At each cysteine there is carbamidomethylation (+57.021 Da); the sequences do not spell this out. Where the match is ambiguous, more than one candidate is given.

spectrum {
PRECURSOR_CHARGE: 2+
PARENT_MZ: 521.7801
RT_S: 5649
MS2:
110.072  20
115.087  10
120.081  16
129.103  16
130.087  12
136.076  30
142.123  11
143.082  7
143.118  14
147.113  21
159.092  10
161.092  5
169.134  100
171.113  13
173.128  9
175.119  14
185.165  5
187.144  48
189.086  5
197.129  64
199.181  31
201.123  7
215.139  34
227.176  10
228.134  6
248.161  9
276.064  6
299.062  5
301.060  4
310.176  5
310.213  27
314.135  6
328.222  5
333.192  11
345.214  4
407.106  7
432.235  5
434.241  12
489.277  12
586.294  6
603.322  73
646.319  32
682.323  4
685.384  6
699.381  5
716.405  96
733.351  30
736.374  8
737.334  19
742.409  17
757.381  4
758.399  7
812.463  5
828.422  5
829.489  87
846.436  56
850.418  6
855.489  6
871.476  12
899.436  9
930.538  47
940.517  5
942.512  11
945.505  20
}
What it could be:
* PVLSPDTWK (prob. 0.99)
Elemental formula: C49H75N11O14 | Calculated mass: 1041.5495 Da | Precursor error: -3.7 ppm | Backbone bonds with an ion: 7 of 8 | Protein match: Chromosome alignment-maintaining phosphoprotein 1 (CHAMP1, A0A8V0YM97) | Residues the ladder does not order: P5-D6
Peak identities: 169.134 a2, 197.129 b2, 846.436 y7, 646.319 y5, 733.351 y6, 310.213 b3, 147.113 y1, 945.505 y8, 129.103 y1-H2O, 130.087 y1-NH3, 434.241 y3, 333.192 y2, 159.092 imm. W, 314.135 internal PDT, 828.422 y7-H2O

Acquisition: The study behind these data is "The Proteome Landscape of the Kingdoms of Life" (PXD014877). Proteins were cut into peptides with trypsin. Note that the data were acquired on Q Exactive with HCD fragmentation.